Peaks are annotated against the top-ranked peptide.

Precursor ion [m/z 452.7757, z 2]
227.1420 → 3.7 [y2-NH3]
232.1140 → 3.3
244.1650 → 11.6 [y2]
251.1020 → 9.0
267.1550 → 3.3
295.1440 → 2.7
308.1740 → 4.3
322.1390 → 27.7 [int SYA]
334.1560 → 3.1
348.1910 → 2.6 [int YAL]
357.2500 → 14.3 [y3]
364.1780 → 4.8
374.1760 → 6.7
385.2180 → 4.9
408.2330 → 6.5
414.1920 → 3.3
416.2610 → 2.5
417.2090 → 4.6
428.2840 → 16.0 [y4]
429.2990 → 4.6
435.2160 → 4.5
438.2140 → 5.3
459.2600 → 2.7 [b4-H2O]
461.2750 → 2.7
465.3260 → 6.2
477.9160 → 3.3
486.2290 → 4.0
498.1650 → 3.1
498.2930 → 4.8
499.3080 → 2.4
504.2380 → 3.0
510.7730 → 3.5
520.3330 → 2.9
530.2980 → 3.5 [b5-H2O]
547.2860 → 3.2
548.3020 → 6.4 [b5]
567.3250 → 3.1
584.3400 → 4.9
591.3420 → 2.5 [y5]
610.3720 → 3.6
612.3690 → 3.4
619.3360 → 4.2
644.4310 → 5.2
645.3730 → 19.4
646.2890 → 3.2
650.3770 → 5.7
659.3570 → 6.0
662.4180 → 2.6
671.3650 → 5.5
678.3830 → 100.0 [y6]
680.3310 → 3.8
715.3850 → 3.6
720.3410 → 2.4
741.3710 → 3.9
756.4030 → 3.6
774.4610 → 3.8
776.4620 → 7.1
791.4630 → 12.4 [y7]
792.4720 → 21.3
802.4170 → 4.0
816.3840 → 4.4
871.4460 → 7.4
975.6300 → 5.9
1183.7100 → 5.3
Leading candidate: ILSYALPK
Confidence: secure, 99%
Alternatives: none close
Modified residues: none | Mass error: -6.7 ppm | Backbone bonds with an ion: 6 of 7 | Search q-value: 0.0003 | Protein match: Beta-xylosidase (SAMN05444388_1074, A0A1M5QFW5) | Location: 80-87 | Taxon: Flavobacterium johnsoniae | Neutral mass: 903.537 Da

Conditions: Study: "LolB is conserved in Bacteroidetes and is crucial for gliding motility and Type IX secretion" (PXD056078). Organism(s): Flavobacterium johnsoniae. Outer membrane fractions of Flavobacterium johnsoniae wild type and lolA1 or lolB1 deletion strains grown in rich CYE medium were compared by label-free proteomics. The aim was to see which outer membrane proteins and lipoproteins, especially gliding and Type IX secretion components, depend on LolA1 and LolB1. The digestion used trypsin. The peptides were measured on timsTOF Pro.